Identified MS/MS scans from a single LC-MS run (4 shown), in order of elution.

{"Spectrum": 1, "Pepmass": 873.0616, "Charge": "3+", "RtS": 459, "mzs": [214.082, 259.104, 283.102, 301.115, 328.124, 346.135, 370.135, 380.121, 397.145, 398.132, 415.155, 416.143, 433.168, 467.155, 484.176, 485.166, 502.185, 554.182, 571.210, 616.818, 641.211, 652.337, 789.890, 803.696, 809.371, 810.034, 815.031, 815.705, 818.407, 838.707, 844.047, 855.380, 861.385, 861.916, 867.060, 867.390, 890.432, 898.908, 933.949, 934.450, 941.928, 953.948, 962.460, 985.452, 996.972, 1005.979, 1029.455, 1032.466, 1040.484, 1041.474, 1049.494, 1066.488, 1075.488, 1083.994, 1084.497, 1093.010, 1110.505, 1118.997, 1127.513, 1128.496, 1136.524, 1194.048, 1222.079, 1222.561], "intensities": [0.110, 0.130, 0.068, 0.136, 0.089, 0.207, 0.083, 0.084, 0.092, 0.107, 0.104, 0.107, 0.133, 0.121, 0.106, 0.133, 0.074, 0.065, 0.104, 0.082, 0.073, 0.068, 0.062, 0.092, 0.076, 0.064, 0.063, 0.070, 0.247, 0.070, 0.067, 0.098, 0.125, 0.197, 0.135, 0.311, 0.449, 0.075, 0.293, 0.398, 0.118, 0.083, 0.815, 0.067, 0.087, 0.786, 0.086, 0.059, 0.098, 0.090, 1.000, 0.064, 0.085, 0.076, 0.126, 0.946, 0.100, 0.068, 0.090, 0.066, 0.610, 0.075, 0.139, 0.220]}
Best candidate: SSGNSSSSGSGSGSTSAGSSSPGARRETK
Certainty: very likely, 90%
Other contenders: nothing close
Calculated monoisotopic mass: 2616.1608 Da | Species: Homo sapiens
Annotation: y23 2+ 1049.49; y24 2+ 1093.01; y21 2+ 962.46; y22 2+ 1005.98; y25 2+ 1136.52; y19 2+ 890.43; y20 2+ iso1 934.45; prec-NH3 3+ 867.39; y20 2+ 933.95; y17 2+ 818.41; b4 346.14; y18 2+ 861.92; prec-H2O 3+ 867.06; b5 433.17; int SGN 259.10; y24-NH3 2+ 1084.50; b3-H2O 214.08; b5-NH3 416.14; b5-H2O 415.16; y23-H2O 2+ 1040.48; y25-H2O 2+ 1127.51; b4-H2O 328.12; y22-H2O 2+ 996.97; y21-NH3 2+ 953.95; y12 2+ 616.82; y24-H2O 2+ 1083.99; b6-H2O 502.19; y13 2+ 652.34; y28 3+ 844.05; y16 2+ 789.89

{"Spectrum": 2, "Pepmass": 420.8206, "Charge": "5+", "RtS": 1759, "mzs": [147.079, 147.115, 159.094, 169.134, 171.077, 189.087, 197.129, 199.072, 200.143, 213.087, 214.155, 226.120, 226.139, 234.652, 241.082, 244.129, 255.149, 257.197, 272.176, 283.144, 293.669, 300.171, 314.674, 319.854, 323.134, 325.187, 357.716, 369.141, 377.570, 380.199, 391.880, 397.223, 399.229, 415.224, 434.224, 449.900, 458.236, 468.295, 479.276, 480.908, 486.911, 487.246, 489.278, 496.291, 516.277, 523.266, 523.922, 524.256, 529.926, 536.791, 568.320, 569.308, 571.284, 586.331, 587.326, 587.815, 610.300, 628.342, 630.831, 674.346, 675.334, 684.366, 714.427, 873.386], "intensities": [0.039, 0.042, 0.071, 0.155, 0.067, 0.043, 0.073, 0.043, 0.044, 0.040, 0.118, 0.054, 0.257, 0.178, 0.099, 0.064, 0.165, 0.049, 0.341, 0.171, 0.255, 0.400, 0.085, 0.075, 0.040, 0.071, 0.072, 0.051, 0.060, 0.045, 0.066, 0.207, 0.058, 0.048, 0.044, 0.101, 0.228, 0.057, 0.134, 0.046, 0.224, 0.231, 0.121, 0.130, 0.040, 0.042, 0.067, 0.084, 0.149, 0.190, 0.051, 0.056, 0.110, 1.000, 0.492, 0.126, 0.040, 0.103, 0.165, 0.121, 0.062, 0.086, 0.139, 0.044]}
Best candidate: WLPVQESSTDDKKPGERK
Certainty: near certain, 99%
Other contenders: nothing close
Calculated monoisotopic mass: 2099.0647 Da | Species: Homo sapiens
Annotation: y5 586.33; b2 300.17; a2 272.18; y5 2+ 293.67; b3 397.22; y9 2+ 536.79; y11 2+ 630.83; int PV-CO 169.13; y6 714.43; y8 2+ 479.28; b4 496.29; y4 489.28; y12 2+ 674.35; y12 3+ 449.90; y8 3+ 319.85; int PV 197.13; y6 2+ 357.72; imm. W 159.09; int PVQ 325.19; int ST-H2O 171.08; y10 3+ 391.88; int DK 244.13; a4 468.30; y5-NH3 569.31; y5-H2O 568.32; int KK 257.20; int ST 189.09; y1 147.12

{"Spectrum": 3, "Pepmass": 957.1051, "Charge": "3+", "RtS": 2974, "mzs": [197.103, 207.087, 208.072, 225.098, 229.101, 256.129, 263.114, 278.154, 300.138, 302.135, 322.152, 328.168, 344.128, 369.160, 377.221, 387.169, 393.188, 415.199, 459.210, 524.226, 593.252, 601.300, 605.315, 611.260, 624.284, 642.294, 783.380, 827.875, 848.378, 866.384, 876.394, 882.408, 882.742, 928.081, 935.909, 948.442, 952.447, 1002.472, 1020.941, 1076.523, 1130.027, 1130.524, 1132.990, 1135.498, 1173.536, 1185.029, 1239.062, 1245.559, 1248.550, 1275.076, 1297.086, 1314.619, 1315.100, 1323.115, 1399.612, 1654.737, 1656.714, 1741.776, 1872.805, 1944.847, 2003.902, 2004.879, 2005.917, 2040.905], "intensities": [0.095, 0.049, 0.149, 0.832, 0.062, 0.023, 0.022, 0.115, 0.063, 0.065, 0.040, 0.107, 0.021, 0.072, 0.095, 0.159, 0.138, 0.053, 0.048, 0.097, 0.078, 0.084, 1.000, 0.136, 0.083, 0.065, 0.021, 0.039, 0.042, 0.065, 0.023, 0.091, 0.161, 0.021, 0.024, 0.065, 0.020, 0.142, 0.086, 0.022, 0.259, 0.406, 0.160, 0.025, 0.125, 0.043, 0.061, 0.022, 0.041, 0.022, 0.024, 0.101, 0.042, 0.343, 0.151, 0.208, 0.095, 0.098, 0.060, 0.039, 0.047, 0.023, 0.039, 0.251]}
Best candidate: SHPAMSPGTPGPTMGRSQGSPMDPMVMK
Certainty: very likely, 90%
Other contenders: nothing close
Calculated monoisotopic mass: 2868.2849 Da | Species: Homo sapiens
Annotation: y5 605.32; b2 225.10; y22 2+ iso1 1130.52; y26 2+ 1323.12; y22 2+ 1130.03; y26 3+ iso1 882.74; b23 2+ 1132.99; int PAMS 387.17; y19 2+ 1002.47; b4 393.19; b6 611.26; y23 2+ 1173.54; y2 278.15; int PMV 328.17; b5 524.23; a2 197.10; y3 377.22; y26 3+ 882.41; b6-H2O 593.25; b9 866.38; y8 948.44; int PAM 300.14; int PM 229.10; y24 2+ 1239.06; b2-H2O 207.09; int PMVM 459.21; y19 2003.90; b9-H2O 848.38; b3 322.15; int PGT 256.13; int PMD 344.13; b20-H2O 2+ 952.45

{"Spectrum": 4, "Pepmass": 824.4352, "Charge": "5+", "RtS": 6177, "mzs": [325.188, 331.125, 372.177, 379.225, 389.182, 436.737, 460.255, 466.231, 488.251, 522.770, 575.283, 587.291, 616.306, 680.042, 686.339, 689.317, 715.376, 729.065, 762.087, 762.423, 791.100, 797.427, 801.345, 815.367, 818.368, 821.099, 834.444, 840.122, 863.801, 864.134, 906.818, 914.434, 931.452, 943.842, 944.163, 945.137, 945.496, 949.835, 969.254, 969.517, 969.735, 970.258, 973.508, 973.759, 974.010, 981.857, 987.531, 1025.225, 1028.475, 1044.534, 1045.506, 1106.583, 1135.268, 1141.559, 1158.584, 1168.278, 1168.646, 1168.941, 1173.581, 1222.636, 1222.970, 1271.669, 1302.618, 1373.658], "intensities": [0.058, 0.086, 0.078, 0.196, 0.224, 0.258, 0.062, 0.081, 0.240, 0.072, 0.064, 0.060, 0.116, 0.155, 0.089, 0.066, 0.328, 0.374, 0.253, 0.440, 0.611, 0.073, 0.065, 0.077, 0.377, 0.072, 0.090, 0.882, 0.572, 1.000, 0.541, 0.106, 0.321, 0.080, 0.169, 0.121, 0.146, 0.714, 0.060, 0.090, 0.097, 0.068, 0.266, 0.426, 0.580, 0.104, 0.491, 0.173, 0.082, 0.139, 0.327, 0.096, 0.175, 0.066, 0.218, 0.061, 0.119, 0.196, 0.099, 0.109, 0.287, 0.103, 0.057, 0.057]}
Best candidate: NLPQYVSNELLEEAFSVFGQVERAVVIVDDRGRPSGK
Certainty: very likely, 90%
Other contenders: nothing close
Calculated monoisotopic mass: 4117.1233 Da | Species: Homo sapiens
Annotation: y24 3+ iso1 864.13; y23 3+ 840.12; y26 3+ 949.84; y22 3+ 791.10; y24 3+ 863.80; y25 3+ 906.82; y27 3+ 987.53; y21 3+ iso1 762.42; y20 3+ 729.07; b6 715.38; b9 1045.51; y33 3+ iso1 1222.97; y8 2+ 436.74; y21 3+ 762.09; int PQYV 488.25; int PQY 389.18; b10 1158.58; y7 2+ 379.23; y31 3+ 1135.27; y28 3+ 1025.23; y19 3+ 680.04; b5 616.31; y33 3+ 1222.64; b11 1271.67; int SNE 331.13; b9-NH3 1028.48; int LEE 372.18; b10-NH3 1141.56; int PQYVS 575.28; y32 3+ 1168.28; b3 325.19

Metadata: This sample is of Homo sapiens origin. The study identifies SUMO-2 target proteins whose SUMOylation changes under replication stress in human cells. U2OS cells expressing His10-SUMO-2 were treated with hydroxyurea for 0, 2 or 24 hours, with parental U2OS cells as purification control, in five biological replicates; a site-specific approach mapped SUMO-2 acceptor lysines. Sample conditions: strain: U2OS; treatment: hydroxyurea; time: 24 h; extract: His10-SUMO-2 conjugate purification (denaturing). enzyme=trypsin. Spectra were acquired by HCD fragmentation.